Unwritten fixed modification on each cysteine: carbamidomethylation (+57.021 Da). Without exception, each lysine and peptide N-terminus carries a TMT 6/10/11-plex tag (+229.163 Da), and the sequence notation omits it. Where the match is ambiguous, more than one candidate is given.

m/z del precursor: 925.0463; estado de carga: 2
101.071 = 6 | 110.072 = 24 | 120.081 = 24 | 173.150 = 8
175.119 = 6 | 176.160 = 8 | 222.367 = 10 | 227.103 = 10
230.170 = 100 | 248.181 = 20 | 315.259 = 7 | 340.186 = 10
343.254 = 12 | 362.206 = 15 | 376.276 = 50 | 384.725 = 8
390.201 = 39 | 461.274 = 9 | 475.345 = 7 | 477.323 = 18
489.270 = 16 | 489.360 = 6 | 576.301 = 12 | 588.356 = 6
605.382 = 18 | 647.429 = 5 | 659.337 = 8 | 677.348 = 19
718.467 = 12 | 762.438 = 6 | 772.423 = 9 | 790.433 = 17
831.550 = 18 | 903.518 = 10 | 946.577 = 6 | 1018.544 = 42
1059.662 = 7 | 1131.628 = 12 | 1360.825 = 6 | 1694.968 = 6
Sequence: CVSTLLDLIQTK
Confidence: 99%
Next best: none close
Theoretical neutral mass: 1848.0796 Da | Bonds covered: 11 of 11 | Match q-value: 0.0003 | Observed mass: 1848.078 Da
Annotation: 230.170: cleaved tag; 376.276: y1; 1018.544: b7; 390.201: b1; 677.348: b4; 831.550: y5; 605.382: y3; 477.323: y2; 790.433: b5; 489.270: b2; 362.206: a1; 576.301: b3; 718.467: y4; 1131.628: b8; 903.518: b6; 461.274: a2; 772.423: b5-H2O; 659.337: b4-H2O; 1059.662: y7; 762.438: a5; 588.356: y3-NH3; 946.577: y6; 1360.825: y10; 101.071: immonium Q

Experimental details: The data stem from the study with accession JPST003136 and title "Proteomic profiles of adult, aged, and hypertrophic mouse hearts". The sample was obtained from Mus musculus. Sample conditions: strain: C57BL/6J; material: heart left ventricle. Protease for the digest: trypsin. Instrument: Q Exactive (fragmentation by HCD).